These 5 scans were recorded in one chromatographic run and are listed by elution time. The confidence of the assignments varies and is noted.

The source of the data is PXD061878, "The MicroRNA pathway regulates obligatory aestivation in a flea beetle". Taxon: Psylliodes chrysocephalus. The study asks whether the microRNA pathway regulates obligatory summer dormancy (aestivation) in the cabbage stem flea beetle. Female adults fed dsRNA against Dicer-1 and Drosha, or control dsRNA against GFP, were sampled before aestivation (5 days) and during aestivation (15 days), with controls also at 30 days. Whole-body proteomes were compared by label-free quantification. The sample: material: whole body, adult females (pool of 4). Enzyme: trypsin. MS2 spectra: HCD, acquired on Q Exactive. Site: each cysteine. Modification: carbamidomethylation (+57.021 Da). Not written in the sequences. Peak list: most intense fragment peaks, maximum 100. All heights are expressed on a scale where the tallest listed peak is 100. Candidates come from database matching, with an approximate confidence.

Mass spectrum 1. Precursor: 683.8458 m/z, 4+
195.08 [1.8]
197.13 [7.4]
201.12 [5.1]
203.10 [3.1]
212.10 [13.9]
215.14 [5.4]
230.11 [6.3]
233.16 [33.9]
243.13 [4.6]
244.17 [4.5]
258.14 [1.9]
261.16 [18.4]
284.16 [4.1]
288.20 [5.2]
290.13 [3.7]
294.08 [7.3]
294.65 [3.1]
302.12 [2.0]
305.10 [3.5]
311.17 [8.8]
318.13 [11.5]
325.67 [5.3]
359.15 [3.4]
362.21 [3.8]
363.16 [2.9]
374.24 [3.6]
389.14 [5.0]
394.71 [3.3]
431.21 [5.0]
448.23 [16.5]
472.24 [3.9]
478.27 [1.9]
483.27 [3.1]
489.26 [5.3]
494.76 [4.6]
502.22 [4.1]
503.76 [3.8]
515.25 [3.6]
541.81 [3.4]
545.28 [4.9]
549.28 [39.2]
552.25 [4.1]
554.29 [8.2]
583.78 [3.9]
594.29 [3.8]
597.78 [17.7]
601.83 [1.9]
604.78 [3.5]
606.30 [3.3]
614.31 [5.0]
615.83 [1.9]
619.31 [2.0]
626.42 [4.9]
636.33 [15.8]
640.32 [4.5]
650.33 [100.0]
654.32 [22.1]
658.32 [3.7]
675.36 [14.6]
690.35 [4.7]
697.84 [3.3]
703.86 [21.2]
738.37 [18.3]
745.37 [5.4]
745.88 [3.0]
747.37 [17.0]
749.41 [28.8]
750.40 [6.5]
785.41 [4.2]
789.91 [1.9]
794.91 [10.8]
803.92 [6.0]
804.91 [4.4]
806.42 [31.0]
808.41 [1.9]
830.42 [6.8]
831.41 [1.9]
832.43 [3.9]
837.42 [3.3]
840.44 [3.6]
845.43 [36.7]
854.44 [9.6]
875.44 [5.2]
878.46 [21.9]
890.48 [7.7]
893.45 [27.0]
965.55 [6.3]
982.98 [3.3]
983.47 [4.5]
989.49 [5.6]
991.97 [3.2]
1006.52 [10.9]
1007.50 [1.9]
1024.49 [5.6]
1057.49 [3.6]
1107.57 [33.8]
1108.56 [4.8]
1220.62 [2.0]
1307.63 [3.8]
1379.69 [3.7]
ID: VPNPSYGDLNHLVSLTMSGVTTCLR with an M+1 precursor (confidence 99%)
Elemental formula: C117H191N33O38S2 | Species: Psylliodes chrysocephalus | Neutral mass: 2731.354 Da (M+1 peak)
Annotation:
197.13 b2
201.12 internal-SL
203.10 internal-TT
212.10 internal-PN
215.14 internal-LT
258.14 internal-GVT
288.20 y2
311.17 b3
325.67 y5(2+)
394.71 y7-18(2+)
431.21 y3-17
448.23 y3
478.27 internal-LNHL
549.28 y4
597.78 b11(2+)
650.33 y5
654.32 b12(2+)
658.32 b6
703.86 b13(2+)
738.37 b14-18(2+)
747.37 b14(2+)
794.91 b15-18(2+)
803.92 b15(2+)
806.42 y7
845.43 b16-18(2+)
854.44 b16(2+)
875.44 y8-18
893.45 y8
982.98 b19-18(2+)
983.47 b19-17(2+)
991.97 b19(2+)
1024.49 y9
1057.49 b10
1220.62 y11-18
1307.63 b12

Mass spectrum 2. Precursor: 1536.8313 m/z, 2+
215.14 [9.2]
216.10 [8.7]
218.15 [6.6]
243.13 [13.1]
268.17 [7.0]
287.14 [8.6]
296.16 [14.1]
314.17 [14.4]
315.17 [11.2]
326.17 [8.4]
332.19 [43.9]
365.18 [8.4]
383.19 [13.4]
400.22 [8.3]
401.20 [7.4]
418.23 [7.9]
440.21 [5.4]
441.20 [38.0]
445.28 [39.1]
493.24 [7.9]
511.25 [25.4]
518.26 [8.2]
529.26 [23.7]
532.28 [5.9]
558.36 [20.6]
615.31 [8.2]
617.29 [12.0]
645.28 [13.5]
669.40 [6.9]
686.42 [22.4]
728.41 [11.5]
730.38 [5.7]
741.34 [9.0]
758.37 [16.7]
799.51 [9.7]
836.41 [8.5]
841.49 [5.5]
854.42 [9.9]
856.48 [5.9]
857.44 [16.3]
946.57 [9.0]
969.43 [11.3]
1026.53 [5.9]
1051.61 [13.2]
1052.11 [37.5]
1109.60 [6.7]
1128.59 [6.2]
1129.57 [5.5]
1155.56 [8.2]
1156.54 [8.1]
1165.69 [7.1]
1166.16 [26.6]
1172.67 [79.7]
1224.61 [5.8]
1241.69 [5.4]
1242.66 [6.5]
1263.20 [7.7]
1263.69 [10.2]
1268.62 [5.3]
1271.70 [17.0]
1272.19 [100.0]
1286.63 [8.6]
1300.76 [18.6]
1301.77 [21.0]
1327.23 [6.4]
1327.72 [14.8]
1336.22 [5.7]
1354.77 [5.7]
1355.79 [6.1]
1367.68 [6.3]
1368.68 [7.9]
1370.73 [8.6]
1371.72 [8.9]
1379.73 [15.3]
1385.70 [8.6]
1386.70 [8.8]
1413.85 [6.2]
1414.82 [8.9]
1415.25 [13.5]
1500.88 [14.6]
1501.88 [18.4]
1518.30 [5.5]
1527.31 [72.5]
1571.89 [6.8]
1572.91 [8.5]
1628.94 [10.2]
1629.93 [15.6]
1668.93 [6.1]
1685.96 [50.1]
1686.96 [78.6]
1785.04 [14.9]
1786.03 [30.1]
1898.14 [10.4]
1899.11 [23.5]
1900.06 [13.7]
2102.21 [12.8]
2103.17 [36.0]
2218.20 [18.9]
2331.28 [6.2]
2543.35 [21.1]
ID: ELASQPDIDGFLVGGASLKPEFIQIINAK with an M+2 precursor (confidence 99%)
Elemental formula: C140H224N34O43 | Species: Psylliodes chrysocephalus | Neutral mass: 3071.648 Da (M+2 peak)
Annotation:
215.14 a2
216.10 internal-SQ
218.15 y2
243.13 b2
287.14 internal-ASQ
296.16 b3-18
314.17 b3
315.17 y3-17
326.17 internal-PDI
332.19 y3
383.19 b4-18
400.22 internal-LASQ
401.20 b4
441.20 internal-PDID
445.28 y4
511.25 b5-18
518.26 internal-EFIQ
529.26 b5
558.36 y5
615.31 internal-PEFIQ
669.40 y6-17
686.42 y6
741.34 b7
799.51 y7
836.41 b8-18
854.42 b8
946.57 y8
1051.61 y20(2+)
1052.11 y20(2+)+i
1172.67 y10
1263.20 y24-17(2+)
1268.62 b12-18
1271.70 y24(2+)
1286.63 b12
1300.76 y11
1301.77 y11+i
1327.23 y25-17(2+)
1367.68 b13-18
1368.68 b13-17
1370.73 y26-17(2+)
1385.70 b13
1386.70 b13+i
1413.85 y12
1500.88 y13
1501.88 y13+i
1527.31 precursor-17(2+)
1628.94 y15
1629.93 y15+i
1668.93 y16-17
1685.96 y16
1686.96 y16+i
1785.04 y17
1786.03 y17+i
2102.21 y20

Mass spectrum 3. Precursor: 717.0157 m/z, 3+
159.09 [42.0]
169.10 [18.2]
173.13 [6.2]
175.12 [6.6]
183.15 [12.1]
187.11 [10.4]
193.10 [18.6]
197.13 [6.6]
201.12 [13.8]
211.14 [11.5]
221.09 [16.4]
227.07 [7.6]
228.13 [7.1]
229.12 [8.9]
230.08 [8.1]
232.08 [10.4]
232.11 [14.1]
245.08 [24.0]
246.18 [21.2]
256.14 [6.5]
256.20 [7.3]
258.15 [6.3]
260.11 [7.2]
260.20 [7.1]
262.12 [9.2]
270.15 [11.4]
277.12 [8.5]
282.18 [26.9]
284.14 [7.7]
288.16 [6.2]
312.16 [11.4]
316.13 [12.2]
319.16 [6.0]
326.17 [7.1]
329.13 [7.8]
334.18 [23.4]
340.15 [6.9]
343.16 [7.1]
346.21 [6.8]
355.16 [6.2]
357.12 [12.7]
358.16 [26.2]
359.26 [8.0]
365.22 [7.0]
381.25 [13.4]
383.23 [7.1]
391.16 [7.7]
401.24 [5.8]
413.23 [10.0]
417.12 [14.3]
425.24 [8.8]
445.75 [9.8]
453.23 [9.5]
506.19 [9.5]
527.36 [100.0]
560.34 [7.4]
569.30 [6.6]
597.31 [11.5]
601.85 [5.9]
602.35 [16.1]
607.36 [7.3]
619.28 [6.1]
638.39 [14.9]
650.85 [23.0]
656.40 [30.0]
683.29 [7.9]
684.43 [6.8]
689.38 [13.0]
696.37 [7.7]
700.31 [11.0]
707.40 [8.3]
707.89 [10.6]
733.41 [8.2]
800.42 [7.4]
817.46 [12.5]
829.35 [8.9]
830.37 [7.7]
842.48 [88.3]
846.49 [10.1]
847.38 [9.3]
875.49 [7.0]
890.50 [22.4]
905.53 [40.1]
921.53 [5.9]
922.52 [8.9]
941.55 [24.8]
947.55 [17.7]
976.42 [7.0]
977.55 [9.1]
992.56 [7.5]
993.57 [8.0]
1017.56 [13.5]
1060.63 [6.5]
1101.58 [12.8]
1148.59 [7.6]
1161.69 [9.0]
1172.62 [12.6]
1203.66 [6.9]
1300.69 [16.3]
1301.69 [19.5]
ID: EDIIDNFEACVWEPAIVK with an M+1 precursor (confidence 99%)
Elemental formula: C97H146N22O31S | Species: Psylliodes chrysocephalus | Neutral mass: 2148.025 Da (M+1 peak)
Annotation:
159.09 imm. W
227.07 b2-18
245.08 b2
246.18 y2
282.18 internal-PAI
340.15 b3-18
343.16 internal-IDN
358.16 b3
359.26 y3
381.25 internal-PAIV
391.16 internal-NFE
413.23 y7-17(2+)
453.23 b4-18
506.19 internal-DNFE
527.36 y5
638.39 y6-18
656.40 y6
683.29 b6-17
700.31 b6
830.37 b7-17
842.48 y7
847.38 b7
941.55 y8
976.42 b8
1101.58 y9
1172.62 y10

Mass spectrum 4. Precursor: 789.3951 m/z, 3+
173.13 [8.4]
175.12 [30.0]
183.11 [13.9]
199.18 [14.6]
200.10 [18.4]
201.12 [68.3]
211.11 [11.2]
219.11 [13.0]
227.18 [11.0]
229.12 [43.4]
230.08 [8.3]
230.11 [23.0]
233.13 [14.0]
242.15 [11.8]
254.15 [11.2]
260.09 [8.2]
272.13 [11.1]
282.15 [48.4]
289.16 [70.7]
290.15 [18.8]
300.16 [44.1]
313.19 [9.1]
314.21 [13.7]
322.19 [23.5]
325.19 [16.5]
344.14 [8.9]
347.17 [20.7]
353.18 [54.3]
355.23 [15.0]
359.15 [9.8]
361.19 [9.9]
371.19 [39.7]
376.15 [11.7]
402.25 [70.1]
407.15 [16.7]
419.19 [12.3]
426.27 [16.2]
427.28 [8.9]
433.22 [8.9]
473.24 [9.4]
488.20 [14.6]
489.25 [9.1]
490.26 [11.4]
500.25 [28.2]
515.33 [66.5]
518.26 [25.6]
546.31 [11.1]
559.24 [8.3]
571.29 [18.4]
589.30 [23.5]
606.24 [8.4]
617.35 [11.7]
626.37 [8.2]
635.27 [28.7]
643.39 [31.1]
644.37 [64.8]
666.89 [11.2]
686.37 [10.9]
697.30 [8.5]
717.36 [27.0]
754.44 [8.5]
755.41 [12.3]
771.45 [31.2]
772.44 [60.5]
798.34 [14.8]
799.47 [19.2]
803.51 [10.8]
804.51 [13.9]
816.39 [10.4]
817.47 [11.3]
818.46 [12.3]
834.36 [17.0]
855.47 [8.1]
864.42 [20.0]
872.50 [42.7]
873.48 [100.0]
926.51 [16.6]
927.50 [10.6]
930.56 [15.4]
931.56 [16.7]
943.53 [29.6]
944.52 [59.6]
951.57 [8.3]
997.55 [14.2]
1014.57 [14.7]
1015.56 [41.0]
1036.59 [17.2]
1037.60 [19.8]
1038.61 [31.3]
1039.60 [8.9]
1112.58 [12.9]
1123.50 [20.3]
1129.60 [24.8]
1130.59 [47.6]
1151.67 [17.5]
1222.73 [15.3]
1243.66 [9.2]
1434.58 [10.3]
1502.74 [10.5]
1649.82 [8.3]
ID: EVAAFAQFGSDLDAATQQ[Deamidated]LLNR (confidence 60%); alternatively EVAAFAQFGSDLDAATQ[Deamidated]QLLNR (confidence 35%)
The site of the modification is ambiguous.
Species: Psylliodes chrysocephalus | Neutral mass: 2365.163 Da
Annotation for the first candidate:
175.12 y1
199.18 internal-LL-28
200.10 internal-AQ
201.12 a2
211.11 b2-18
219.11 internal-AF
227.18 internal-LL
229.12 b2
230.11 internal-TQ
242.15 internal-VAA
260.09 internal-GSD
272.13 y2-17
282.15 b3-18
289.16 y2
290.15 internal-AAF
300.16 b3
344.14 internal-DLD
347.17 internal-FAQ
353.18 b4-18
359.15 internal-TQQ[Deamidated]
361.19 internal-AAFA
371.19 b4
402.25 y3
407.15 internal-FGSD
500.25 b5-18
515.33 y4
518.26 b5
571.29 b6-18
589.30 b6
644.37 y5
717.36 b7
755.41 y6-17
772.44 y6
816.39 y15-18(2+)
855.47 y7-18
864.42 b8
873.48 y7
926.51 y8-18
927.50 y8-17
944.52 y8
997.55 y9-18
1015.56 y9
1112.58 y10-18
1123.50 b11
1130.59 y10
1243.66 y11
1502.74 y14
1649.82 y15

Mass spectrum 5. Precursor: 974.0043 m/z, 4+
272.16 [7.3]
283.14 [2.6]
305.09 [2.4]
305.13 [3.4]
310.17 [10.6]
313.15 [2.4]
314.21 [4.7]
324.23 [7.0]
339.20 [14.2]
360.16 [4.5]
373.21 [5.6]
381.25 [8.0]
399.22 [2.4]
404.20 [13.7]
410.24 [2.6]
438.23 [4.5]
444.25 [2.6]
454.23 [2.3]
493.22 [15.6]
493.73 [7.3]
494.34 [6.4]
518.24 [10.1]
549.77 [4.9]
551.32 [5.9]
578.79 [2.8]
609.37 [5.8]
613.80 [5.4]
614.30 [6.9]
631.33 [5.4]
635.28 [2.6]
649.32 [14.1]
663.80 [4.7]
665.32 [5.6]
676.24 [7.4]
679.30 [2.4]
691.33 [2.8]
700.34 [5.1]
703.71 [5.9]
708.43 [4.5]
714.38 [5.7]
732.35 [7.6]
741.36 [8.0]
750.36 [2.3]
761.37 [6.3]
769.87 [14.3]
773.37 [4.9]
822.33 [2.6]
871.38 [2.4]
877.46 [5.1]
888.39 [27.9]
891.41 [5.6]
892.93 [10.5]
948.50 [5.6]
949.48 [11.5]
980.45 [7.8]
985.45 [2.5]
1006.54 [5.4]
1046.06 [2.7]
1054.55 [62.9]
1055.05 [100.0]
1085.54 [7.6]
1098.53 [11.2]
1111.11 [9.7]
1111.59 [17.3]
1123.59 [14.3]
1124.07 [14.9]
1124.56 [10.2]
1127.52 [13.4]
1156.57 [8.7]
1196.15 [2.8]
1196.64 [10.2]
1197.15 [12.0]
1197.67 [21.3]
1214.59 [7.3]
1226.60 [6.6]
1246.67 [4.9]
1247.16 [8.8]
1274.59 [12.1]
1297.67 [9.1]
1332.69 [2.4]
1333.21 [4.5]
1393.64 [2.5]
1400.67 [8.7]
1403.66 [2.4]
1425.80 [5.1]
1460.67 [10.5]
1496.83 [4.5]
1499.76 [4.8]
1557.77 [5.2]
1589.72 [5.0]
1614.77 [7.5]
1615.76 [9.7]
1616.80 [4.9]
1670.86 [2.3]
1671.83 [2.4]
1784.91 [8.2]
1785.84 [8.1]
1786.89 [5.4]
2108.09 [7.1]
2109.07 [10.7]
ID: IVTCGNQDPLQATTGLIPLLGIDVWEHAYYLQYK with an M+3 precursor (confidence 99%)
Elemental formula: C179H273N43O52S | Species: Psylliodes chrysocephalus | Neutral mass: 3891.988 Da (M+3 peak)
Annotation:
272.16 internal-TGL
310.17 y2
314.21 b3
324.23 internal-LIP
339.20 internal-PLQ
373.21 internal-TTGL
381.25 internal-GLIP
399.22 internal-LGID
410.24 internal-PLQA
438.23 y3
454.23 internal-QDPL
494.34 internal-PLLGI
551.32 y4
609.37 internal-PLLGID
714.38 y5
741.36 y11-18(2+)
750.36 y11(2+)
773.37 b7
871.38 b8-17
888.39 b8
892.93 y14(2+)
948.50 y7
949.48 y15(2+)
985.45 b9
1054.55 y17(2+)
1055.05 y17(2+)+i
1085.54 y8
1098.53 b10
1111.11 y18(2+)
1196.15 y20(2+)
1214.59 y9
1226.60 b11
1246.67 y21(2+)
1332.69 y23(2+)
1400.67 y10
1499.76 y11
1614.77 y12
1615.76 y12+i
1671.83 y29-17(2+)
2108.09 y17